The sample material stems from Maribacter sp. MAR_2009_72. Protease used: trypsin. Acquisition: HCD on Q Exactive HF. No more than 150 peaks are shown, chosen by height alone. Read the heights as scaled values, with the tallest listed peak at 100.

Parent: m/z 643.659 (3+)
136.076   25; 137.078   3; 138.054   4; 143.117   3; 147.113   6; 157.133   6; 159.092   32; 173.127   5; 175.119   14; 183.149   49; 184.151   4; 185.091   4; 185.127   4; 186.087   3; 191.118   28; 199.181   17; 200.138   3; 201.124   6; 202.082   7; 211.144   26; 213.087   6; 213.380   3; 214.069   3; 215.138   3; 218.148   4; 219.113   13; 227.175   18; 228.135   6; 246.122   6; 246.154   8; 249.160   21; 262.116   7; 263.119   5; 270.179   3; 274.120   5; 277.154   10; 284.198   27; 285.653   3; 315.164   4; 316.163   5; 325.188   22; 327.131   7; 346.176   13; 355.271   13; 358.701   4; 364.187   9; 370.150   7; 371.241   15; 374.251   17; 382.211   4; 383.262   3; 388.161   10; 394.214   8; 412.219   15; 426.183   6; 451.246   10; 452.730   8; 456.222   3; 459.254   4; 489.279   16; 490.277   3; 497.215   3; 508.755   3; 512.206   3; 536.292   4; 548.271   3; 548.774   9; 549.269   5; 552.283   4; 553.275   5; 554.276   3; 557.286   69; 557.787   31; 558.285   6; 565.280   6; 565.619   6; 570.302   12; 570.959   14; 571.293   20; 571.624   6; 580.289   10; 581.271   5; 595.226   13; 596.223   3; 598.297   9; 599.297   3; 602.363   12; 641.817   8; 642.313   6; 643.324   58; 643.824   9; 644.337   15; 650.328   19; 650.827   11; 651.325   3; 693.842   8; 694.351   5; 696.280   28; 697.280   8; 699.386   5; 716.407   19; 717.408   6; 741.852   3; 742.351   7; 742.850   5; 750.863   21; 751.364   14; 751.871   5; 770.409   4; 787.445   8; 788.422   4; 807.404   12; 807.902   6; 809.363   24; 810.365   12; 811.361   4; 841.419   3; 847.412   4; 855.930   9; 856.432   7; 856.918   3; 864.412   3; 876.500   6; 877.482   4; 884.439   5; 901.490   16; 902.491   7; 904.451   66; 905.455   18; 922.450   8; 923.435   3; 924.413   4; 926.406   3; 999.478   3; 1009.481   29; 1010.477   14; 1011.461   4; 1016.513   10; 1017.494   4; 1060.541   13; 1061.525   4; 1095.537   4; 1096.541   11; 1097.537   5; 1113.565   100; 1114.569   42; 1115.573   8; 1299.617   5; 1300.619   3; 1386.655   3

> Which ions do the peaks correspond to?
y1+: 175.119
y2+: 246.154
y3+: 374.251
y4+: 489.279
y5+: 602.363
y6+: 716.407
y7+: 787.445
y8+: 901.490
y8++: 451.246
y9+: 1016.513
y9++: 508.755
y10+: 1113.565
y10++: 557.286
y11++: 650.328
y12++: 693.842
y13++: 750.863
y14++: 807.404
y15++: 855.930
y15+++: 570.959
b2+: 219.113
b3+: 316.163
y6-NH3+: 699.386
y7-NH3+: 770.409
y9-NH3+: 999.478
y10-NH3+: 1096.541
y10-NH3++: 548.774
y11-NH3++: 641.817
y13-H2O++: 741.852
y13-NH3++: 742.351
y15-NH3++: 847.412
b9-NH3+: 1011.461
a2+: 191.118
PL-CO internal: 183.149
PD-CO internal: 185.091
NA internal: 186.087
KA internal: 200.138
NS internal: 202.082
PL internal: 211.144
PD internal: 213.087
LN internal: 228.135
SW-CO internal: 246.122
SW internal: 274.120
LNS internal: 315.164
PLN internal: 325.188
PDN internal: 327.131
NSW-H2O internal: 370.150
NSW internal: 388.161
PLNS internal: 412.219
PLNSW internal: 598.297
immonium W: 159.092
PL-CO internal 13C: 184.151
y10++ 13C: 557.787
y10++ 13C2: 558.285
y15+++ 13C: 571.293
y15+++ 13C2: 571.624
PLNSW internal 13C: 599.297
y11-NH3++ 13C: 642.313
y11++ 13C: 650.827
y11++ 13C2: 651.325
y6+ 13C: 717.408
y13-NH3++ 13C: 742.850
y13++ 13C: 751.364
y13++ 13C2: 751.871
y14++ 13C: 807.902
y15++ 13C: 856.432
y8+ 13C: 902.491
y10-NH3+ 13C: 1097.537
y10+ 13C: 1114.569
y10+ 13C2: 1115.573

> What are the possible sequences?
FAPLNSWPDNANLDKAR (firm, 99%)
Probable co-eluting peptide: ILGVPSYADPVR, 2+, precursor 643.86. Ions: b2+ 227.175, b3+ 284.198, y3+ 371.241, y8+ 904.451, y10+ 1060.541